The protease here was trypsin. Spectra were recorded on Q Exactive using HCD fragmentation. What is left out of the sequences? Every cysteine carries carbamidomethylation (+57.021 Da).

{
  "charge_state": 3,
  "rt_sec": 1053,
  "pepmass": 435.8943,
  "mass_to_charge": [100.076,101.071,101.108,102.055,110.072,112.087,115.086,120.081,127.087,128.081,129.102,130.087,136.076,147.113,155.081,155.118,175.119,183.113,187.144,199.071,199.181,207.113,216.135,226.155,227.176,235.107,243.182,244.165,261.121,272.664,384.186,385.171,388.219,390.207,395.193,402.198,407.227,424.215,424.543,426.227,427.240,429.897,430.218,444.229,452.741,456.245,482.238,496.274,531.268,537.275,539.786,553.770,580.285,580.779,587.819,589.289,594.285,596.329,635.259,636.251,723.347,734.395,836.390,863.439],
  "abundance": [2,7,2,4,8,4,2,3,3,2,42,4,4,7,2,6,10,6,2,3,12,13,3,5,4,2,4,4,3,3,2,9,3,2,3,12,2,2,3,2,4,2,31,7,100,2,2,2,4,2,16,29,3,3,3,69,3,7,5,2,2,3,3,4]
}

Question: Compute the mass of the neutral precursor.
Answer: A neutral mass of 1304.661 Da follows from (m/z − 1.00728) × 3.

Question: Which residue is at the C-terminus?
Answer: Arginine, i.e. R.

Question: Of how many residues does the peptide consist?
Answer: 11 residues in total.

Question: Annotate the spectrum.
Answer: 101.108 is a1; 112.087 is imm. R-NH3; 120.081 is imm. F; 175.119 is y1; 183.113 is b2-NH3; 384.186 is b4-H2O; 385.171 is b4-NH3; 390.207 is y3; 402.198 is b4; 430.218 is precursor-NH3+++; 444.229 is y7-NH3++; 452.741 is y7++; 537.275 is y4; 553.770 is y9++; 580.285 is y10-H2O++; 580.779 is y10-NH3++; 589.289 is y10++

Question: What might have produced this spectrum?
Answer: KASDPNRFTNR (0.99)

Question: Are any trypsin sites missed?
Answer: The peptide has 2, after K1 and R7.